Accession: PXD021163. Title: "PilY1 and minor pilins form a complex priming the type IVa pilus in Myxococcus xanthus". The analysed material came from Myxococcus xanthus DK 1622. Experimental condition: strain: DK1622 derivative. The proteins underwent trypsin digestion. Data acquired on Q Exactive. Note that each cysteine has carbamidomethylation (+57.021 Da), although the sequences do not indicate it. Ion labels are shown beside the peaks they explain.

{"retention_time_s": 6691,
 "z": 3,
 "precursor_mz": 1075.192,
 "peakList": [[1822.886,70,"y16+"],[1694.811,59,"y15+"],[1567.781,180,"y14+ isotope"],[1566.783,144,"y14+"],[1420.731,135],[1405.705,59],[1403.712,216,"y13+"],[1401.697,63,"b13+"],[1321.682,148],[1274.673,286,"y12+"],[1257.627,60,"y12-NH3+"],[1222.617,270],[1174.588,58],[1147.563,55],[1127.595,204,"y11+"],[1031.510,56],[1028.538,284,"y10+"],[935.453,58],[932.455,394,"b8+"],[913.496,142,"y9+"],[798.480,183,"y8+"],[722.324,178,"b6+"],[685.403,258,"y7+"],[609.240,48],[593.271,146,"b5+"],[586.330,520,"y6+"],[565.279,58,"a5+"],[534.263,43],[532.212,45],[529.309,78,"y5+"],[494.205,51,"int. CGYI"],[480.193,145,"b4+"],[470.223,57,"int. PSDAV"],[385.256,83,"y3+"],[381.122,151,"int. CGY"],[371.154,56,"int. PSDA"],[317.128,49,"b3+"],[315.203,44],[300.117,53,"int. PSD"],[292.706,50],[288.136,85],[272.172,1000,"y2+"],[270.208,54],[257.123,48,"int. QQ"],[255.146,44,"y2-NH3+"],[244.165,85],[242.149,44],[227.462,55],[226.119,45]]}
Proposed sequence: VCGYIEPLPSDAVQQYEFVDDIVGGSIPR, 99%
PTMs: only the fixed ones
Calculated mass: 3222.5543 Da
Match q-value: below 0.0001
Source protein: Elongation factor G 1 (fusA1, Q1D9P5)
Location: 509-537
Taxon: Myxococcus xanthus
Residues whose order the peaks leave open: V1-G3, P7-L8, P9-V13, G25-S26, P28-R29